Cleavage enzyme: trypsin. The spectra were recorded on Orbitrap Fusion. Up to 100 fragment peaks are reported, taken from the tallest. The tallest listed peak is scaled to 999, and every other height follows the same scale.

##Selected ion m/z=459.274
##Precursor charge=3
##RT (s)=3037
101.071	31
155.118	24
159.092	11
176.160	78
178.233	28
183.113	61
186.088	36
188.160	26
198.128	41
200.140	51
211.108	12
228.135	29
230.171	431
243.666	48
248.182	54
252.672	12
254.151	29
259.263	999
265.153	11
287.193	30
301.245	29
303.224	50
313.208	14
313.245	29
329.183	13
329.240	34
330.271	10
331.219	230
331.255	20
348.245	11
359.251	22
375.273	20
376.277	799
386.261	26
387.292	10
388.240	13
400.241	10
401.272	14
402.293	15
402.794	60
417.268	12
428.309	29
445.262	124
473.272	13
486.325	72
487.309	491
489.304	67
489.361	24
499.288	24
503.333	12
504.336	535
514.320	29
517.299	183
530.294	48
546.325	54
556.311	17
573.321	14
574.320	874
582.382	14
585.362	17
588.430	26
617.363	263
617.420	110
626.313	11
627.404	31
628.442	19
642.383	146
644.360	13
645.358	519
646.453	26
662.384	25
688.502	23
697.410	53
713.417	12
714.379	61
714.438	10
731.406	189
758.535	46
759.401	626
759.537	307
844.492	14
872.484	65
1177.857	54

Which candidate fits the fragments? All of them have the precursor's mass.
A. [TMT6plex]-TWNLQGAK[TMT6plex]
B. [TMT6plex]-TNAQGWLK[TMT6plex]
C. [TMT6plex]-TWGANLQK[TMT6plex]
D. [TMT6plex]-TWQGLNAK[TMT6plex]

Answer: C, [TMT6plex]-TWGANLQK[TMT6plex].

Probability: 0.99
Labelled peaks: imm(Q) = 101.07, imm(W) = 159.09, internal-AN = 186.09, internal-NL-CO = 200.14, internal-NL = 228.14, tag ion = 230.17, y2^2+ = 252.67, a1 = 303.22, b1 = 331.22, y1-NH3 = 359.25, y1 = 376.28, y2-H2O = 486.33, y2-NH3 = 487.31, a2 = 489.30, b2-H2O = 499.29, y2 = 504.34, b2 = 517.30, a3 = 546.33, b3-H2O = 556.31, b3 = 574.32, a4 = 617.36, y3 = 617.42, b4 = 645.36, y4-NH3 = 714.44, a5 = 731.41, b5 = 759.40, a6 = 844.49, b6 = 872.48